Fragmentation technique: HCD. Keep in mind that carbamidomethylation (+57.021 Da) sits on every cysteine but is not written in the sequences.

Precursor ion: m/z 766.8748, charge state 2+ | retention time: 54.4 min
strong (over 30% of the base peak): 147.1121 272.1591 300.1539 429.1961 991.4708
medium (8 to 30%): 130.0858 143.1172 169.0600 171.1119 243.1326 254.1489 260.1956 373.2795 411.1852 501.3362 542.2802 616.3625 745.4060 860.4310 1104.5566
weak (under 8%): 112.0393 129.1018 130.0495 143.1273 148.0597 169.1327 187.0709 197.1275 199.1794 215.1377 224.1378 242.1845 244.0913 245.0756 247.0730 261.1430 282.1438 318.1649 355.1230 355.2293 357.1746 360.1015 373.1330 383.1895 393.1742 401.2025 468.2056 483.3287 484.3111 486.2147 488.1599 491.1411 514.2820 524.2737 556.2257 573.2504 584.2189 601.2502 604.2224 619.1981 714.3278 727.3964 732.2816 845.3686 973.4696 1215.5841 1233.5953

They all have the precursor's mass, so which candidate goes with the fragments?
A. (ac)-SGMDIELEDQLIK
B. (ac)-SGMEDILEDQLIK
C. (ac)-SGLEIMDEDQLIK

Option: C; peptide: (ac)-SGLEIMDEDQLIK. Matched ions (b and y): 8 for A, 8 for B and 15 for C.

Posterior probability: 99%
Annotated peaks:
ion	m/z
y1-H2O	129.1018
b1	130.0495
y1-NH3	130.0858
GL-CO internal	143.1172
y1	147.1121
b2-H2O	169.0600
GL internal	171.1119
b2	187.0709
LE-CO internal	215.1377
y2-H2O	242.1845
LE internal	243.1326
DQ internal	244.0913
DE internal	245.0756
MD internal	247.0730
y2	260.1956
a3	272.1591
b3-H2O	282.1438
b3	300.1539
EDQ-H2O internal	355.1230
QLI internal	355.2293
DQL internal	357.1746
DED internal	360.1015
EDQ internal	373.1330
y3	373.2795
a4	401.2025
b4-H2O	411.1852
b4	429.1961
y4-H2O	483.3287
y4-NH3	484.3111
EDQL internal	486.2147
DEDQ internal	488.1599
MDED internal	491.1411
y4	501.3362
a5	514.2820
b5-H2O	524.2737
b5	542.2802
y5	616.3625
y6-H2O	727.3964
y6	745.4060
y7	860.4310
y8-H2O	973.4696
y8	991.4708
y9	1104.5566
y10-H2O	1215.5841
y10	1233.5953